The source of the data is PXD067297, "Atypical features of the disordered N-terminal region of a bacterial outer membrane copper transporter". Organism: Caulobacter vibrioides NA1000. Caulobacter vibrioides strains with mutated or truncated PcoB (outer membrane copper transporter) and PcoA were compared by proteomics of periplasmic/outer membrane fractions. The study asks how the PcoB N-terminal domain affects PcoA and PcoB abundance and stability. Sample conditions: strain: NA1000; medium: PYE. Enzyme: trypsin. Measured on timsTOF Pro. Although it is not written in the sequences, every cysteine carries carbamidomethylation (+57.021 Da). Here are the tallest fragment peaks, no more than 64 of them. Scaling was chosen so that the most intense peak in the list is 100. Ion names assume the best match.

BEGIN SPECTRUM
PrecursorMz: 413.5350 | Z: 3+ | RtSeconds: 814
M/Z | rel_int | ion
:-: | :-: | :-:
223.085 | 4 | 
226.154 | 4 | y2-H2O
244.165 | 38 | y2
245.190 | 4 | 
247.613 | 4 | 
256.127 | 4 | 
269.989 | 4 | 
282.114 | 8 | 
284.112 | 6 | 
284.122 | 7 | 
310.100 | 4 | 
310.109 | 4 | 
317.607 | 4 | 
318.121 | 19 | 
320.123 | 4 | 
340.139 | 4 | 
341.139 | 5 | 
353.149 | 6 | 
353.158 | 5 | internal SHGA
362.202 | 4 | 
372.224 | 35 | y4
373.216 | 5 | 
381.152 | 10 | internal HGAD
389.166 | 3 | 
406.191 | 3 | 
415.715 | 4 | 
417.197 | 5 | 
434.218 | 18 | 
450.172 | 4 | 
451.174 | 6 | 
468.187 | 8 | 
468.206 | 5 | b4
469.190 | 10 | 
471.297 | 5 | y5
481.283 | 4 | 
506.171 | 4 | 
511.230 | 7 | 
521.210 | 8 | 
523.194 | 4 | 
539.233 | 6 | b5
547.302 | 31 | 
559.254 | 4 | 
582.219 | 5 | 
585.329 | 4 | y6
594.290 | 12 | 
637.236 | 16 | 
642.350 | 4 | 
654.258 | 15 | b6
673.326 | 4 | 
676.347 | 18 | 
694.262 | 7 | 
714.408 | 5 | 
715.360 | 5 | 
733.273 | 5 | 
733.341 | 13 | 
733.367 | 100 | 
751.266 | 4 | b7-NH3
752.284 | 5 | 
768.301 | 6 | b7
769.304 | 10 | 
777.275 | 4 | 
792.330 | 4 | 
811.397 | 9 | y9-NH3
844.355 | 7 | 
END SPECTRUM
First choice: WSHGADNVGAPK
Confidence: 99%
Molecular formula: C54H79N17O17
Theoretical neutral mass: 1237.5840 Da
Error: -0.7 ppm
Backbone bonds with an ion: 6 of 11
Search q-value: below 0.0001
Protein: Di-/tripeptide transporter (CCNA_03524, A0A0H3CBT4)
Residues: 613-624
Neutral mass: 1237.583 Da
Residues whose order the peaks leave open: W1-G4, G9-A10, P11-K12